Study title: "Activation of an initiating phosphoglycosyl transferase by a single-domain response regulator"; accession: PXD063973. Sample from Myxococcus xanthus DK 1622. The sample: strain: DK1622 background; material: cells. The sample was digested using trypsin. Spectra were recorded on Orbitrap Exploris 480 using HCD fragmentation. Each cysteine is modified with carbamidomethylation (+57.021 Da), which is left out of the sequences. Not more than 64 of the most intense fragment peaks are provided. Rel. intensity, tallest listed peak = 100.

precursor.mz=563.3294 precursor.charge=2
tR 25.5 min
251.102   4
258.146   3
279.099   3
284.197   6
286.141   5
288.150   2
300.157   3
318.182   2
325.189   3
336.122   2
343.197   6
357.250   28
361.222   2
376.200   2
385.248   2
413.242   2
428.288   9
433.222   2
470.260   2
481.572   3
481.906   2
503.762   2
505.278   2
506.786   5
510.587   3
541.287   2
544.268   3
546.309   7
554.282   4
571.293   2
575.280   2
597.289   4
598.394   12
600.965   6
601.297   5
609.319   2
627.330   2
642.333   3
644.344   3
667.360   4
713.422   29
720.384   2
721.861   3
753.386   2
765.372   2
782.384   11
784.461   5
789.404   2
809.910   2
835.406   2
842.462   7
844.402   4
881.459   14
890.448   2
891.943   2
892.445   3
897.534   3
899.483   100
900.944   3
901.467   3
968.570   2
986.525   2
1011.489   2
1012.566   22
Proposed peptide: ILGEN[Deamidated]GIAPLK, 99%
PTMs: deamidation on N5; Theoretical neutral mass: 1124.6441 Da; Error: +0.1 ppm; Matched intensity: 59%; Bonds covered: 7 of 10; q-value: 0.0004; Measured neutral mass: 1124.644 Da
Assigned peaks: 284.197 is b3, 286.141 is internal-N[Deamidated]GI, 300.157 is internal-LGE, 357.250 is y3, 385.248 is a4, 413.242 is b4, 428.288 is y4, 506.786 is y10 2+, 598.394 is y6, 713.422 is y7, 842.462 is y8, 899.483 is y9, 1012.566 is y10